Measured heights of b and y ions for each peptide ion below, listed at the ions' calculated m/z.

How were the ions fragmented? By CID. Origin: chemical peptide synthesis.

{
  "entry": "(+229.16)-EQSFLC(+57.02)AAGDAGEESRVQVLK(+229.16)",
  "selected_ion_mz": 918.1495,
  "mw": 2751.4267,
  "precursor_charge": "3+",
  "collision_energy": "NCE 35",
  "mz_array": [1694.753, 1565.710, 1444.832, 1379.646, 1373.795, 1308.609, 1197.618, 1193.582, 1189.086, 1136.561, 1133.589, 1132.544, 1090.073, 1083.010, 1065.524, 1058.688, 1016.538, 994.487, 969.447, 959.996, 879.981, 844.462, 834.456, 815.555, 808.944, 780.433, 722.920, 721.372, 716.487, 687.401, 658.890, 594.369, 588.428, 574.303, 529.848, 489.360, 487.271, 376.276, 359.213],
  "intensity_array": [3, 3, 3, 2, 2, 36, 10, 1, 11, 7, 10, 4, 8, 1, 5, 2, 5, 5, 6, 12, 7, 7, 8, 6, 4, 2, 100, 6, 7, 3, 1, 7, 3, 4, 18, 6, 4, 8, 5],
  "assignment": ["b14", "b13", "y11", "b11", "y10", "b10", "y20++", "b9", "b20++", "b8", "y19++", "b19++", "y18++", "b18++", "b7", "y7", "y17++", "b6", "b16++", "y16++", "y15++", "y14++", "b5", "y5", "y13++", "y12++", "y11++", "b4", "y4", "y10++", "y9++", "y8++", "y3", "b3", "y7++", "y2", "b2", "y1", "b1"]
}

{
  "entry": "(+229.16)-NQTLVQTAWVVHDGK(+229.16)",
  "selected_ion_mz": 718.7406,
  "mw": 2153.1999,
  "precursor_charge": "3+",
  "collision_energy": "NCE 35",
  "mz_array": [1469.831, 1370.763, 1369.743, 1271.695, 1241.684, 1140.636, 1085.615, 1069.599, 1014.578, 913.530, 906.004, 889.973, 883.520, 861.462, 841.975, 803.949, 791.451, 785.472, 784.451, 734.909, 686.403, 685.383, 621.346, 573.319, 570.822, 548.324, 535.303, 472.272, 442.264, 433.297, 376.276, 344.213, 343.195],
  "intensity_array": [12, 12, 1, 8, 2, 2, 38, 12, 9, 13, 4, 6, 21, 42, 3, 19, 3, 50, 63, 2, 80, 100, 5, 5, 2, 59, 16, 3, 6, 60, 12, 3, 29],
  "assignment": ["b11", "b10", "y10", "b9", "y9", "y8", "b8", "y7", "b7", "b6", "y14++", "b14++", "y6", "b13++", "y13++", "b12++", "y12++", "b5", "y5", "y11++", "b4", "y4", "y9++", "b3", "y8++", "y3", "y7++", "b2", "y6++", "y2", "y1", "b1", "y4++"]
}

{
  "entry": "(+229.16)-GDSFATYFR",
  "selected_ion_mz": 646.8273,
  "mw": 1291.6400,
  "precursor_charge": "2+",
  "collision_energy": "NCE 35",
  "mz_array": [1118.536, 1006.463, 971.467, 891.436, 808.404, 804.404, 707.356, 657.336, 636.319, 586.298, 489.251, 485.251, 402.706, 402.219, 322.187, 287.192],
  "intensity_array": [25, 7, 41, 100, 50, 11, 38, 9, 18, 8, 14, 7, 13, 86, 5, 10],
  "assignment": ["b8", "y8", "b7", "y7", "b6", "y6", "b5", "y5", "b4", "y4", "b3", "y3", "y6++", "b2", "y2", "b1"]
}

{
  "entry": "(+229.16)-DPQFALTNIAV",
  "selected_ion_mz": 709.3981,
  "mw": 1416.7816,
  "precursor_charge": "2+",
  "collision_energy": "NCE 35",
  "mz_array": [1116.589, 1073.599, 1002.546, 901.498, 788.414, 717.377, 630.382, 570.308, 517.298, 345.197],
  "intensity_array": [22, 22, 33, 100, 44, 22, 22, 11, 44, 22],
  "assignment": ["b8", "y10", "b7", "b6", "b5", "b4", "y6", "b3", "y5", "b1"]
}

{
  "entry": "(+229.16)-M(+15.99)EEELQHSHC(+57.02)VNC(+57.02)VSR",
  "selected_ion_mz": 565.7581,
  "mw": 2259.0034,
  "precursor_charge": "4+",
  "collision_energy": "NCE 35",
  "mz_array": [1005.476, 894.392, 877.417, 870.388, 813.367, 764.333, 763.832, 748.846, 734.361, 695.971, 692.304, 683.817, 666.961, 635.291, 633.938, 628.275, 615.287, 585.595, 580.594, 571.771, 559.745, 542.580, 521.250, 516.229, 509.557, 506.248, 499.566, 461.872, 456.213, 447.700, 419.185, 377.206, 373.499, 361.219, 318.150, 262.151],
  "intensity_array": [5, 5, 8, 8, 21, 54, 10, 23, 15, 3, 15, 46, 3, 100, 23, 49, 8, 5, 41, 8, 15, 23, 38, 5, 72, 18, 15, 10, 15, 18, 10, 5, 3, 18, 5, 10],
  "assignment": ["b6", "y7", "b5", "b12++", "y13++", "b4", "b10++", "y12++", "y6", "b15+++", "y11++", "b9++", "b14+++", "b3", "b13+++", "y10++", "b8++", "y14+++", "b12+++", "b7++", "y9++", "y13+++", "y4", "y8++", "b10+++", "b2", "y12+++", "y11+++", "b9+++", "y7++", "y10+++", "b1", "y9+++", "y3", "y5++", "y2"]
}

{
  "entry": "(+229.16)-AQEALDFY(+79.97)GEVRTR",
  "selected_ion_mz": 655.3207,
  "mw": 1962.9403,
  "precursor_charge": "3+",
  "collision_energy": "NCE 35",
  "mz_array": [1532.687, 1433.619, 1304.576, 1247.555, 1222.525, 1107.498, 1004.525, 960.430, 895.422, 857.457, 844.898, 832.377, 742.430, 717.400, 703.827, 668.308, 629.346, 611.766, 558.308, 554.253, 531.336, 480.719, 432.268, 429.266, 359.204, 330.693, 301.207, 276.167, 266.172, 216.638],
  "intensity_array": [1, 4, 1, 6, 4, 4, 7, 8, 9, 70, 22, 3, 17, 5, 9, 3, 100, 12, 21, 52, 5, 7, 5, 6, 27, 3, 4, 6, 16, 4],
  "assignment": ["b11", "b10", "b9", "b8", "y9", "y8", "b7", "y7", "b13++", "b6", "b12++", "y13++", "b5", "y6", "y11++", "y10++", "b4", "y9++", "b3", "y8++", "y4", "y7++", "y3", "b2", "y6++", "y5++", "b1", "y2", "y4++", "y3++"]
}

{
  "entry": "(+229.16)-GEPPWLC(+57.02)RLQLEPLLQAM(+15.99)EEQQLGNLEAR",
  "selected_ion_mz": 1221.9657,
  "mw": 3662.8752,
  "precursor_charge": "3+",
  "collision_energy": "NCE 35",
  "mz_array": [1955.985, 1745.849, 1745.389, 1709.870, 1708.904, 1645.349, 1632.765, 1624.831, 1588.807, 1579.862, 1576.305, 1504.706, 1503.275, 1446.733, 1434.739, 1433.669, 1382.704, 1318.674, 1286.634, 1254.153, 1189.632, 1163.589, 1157.591, 1116.114, 1099.560, 1080.595, 1069.534, 1043.018, 1028.548, 1016.566, 978.496, 960.024, 900.490, 854.956, 790.434, 772.431, 659.347, 613.321, 416.234],
  "intensity_array": [7, 7, 14, 18, 11, 7, 4, 54, 4, 7, 4, 7, 4, 7, 4, 7, 4, 7, 11, 7, 100, 7, 32, 7, 4, 18, 7, 4, 7, 11, 7, 7, 4, 25, 4, 4, 7, 4, 11],
  "assignment": ["y17", "y15", "b28++", "b27++", "b12", "b26++", "y14", "y27++", "b25++", "b11", "y26++", "y13", "b23++", "b22++", "y24++", "y12", "b21++", "b20++", "y11", "b19++", "b18++", "y20++", "y10", "b17++", "y19++", "b16++", "b7", "y18++", "y9", "b15++", "y17++", "b14++", "y8", "b12++", "b11++", "y7", "y6", "b8++", "b2"]
}

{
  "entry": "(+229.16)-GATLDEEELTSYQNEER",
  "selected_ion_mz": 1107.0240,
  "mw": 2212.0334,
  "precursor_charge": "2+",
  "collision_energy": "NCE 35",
  "mz_array": [1926.856, 1909.886, 1855.819, 1780.844, 1754.771, 1666.801, 1641.688, 1538.742, 1526.661, 1397.618, 1375.679, 1288.647, 1268.575, 1187.599, 1139.533, 1074.515, 1026.449, 945.473, 925.401, 838.369, 821.347, 816.430, 687.387, 675.306, 572.361, 547.247, 459.276, 433.204, 358.229],
  "intensity_array": [3, 6, 9, 2, 8, 6, 16, 2, 66, 23, 5, 16, 24, 25, 29, 45, 30, 24, 26, 14, 2, 22, 100, 4, 12, 4, 16, 2, 9],
  "assignment": ["y16", "b15", "y15", "b14", "y14", "b13", "y13", "b12", "y12", "y11", "b11", "b10", "y10", "b9", "y9", "b8", "y8", "b7", "y7", "y6", "y13++", "b6", "b5", "y5", "b4", "y4", "b3", "y3", "b2"]
}

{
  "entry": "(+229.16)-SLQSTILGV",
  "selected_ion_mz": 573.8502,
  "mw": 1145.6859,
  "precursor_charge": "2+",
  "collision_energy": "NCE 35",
  "mz_array": [1029.614, 972.593, 859.509, 746.425, 645.377, 558.345, 502.324, 430.286, 401.276, 288.192, 175.108],
  "intensity_array": [5, 12, 100, 20, 2, 10, 34, 83, 5, 37, 2],
  "assignment": ["b8", "b7", "b6", "b5", "b4", "b3", "y5", "b2", "y4", "y3", "y2"]
}

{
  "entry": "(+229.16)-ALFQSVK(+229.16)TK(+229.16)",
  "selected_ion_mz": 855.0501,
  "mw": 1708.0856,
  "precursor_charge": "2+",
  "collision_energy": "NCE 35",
  "mz_array": [1408.893, 1333.824, 1295.809, 1232.777, 1148.740, 1020.682, 933.650, 875.519, 834.581, 776.450, 704.950, 689.418, 667.416, 648.408, 616.892, 574.874, 561.360, 510.845, 477.323, 467.328, 414.291, 376.276, 301.207],
  "intensity_array": [23, 16, 59, 30, 49, 72, 27, 16, 66, 100, 58, 54, 27, 20, 25, 5, 40, 10, 25, 2, 45, 27, 28],
  "assignment": ["y8", "b8", "y7", "b7", "y6", "y5", "y4", "b6", "y3", "b5", "y8++", "b4", "b8++", "y7++", "b7++", "y6++", "b3", "y5++", "y2", "y4++", "b2", "y1", "b1"]
}

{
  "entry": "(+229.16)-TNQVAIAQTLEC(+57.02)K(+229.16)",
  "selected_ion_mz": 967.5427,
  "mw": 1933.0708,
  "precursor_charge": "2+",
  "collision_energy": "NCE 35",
  "mz_array": [1603.868, 1558.810, 1489.825, 1398.779, 1361.766, 1269.736, 1262.698, 1191.661, 1156.652, 1078.576, 1055.605, 1007.539, 927.546, 879.481, 856.509, 778.433, 745.416, 743.425, 672.388, 665.349, 573.319, 536.306, 445.261, 376.276, 331.218],
  "intensity_array": [8, 10, 9, 22, 23, 10, 64, 54, 13, 100, 26, 25, 40, 34, 73, 22, 4, 83, 60, 23, 52, 34, 11, 16, 7],
  "assignment": ["y12", "b12", "y11", "b11", "y10", "b10", "y9", "y8", "b9", "y7", "b8", "y6", "b7", "y5", "b6", "y4", "y11++", "b5", "b4", "y3", "b3", "y2", "b2", "y1", "b1"]
}

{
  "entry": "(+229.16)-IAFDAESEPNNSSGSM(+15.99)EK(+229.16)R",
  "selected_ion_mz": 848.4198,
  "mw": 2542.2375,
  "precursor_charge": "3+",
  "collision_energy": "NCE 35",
  "mz_array": [1185.070, 1101.003, 1092.541, 1065.484, 963.498, 934.436, 876.466, 834.396, 747.424, 726.359, 677.833, 676.387, 414.291, 343.254, 266.692],
  "intensity_array": [17, 33, 83, 17, 17, 83, 33, 17, 17, 100, 33, 100, 17, 17, 17],
  "assignment": ["b18++", "y18++", "b8", "y17++", "b7", "y15++", "b6", "y13++", "b5", "y11++", "y10++", "b4", "b2", "b1", "y2++"]
}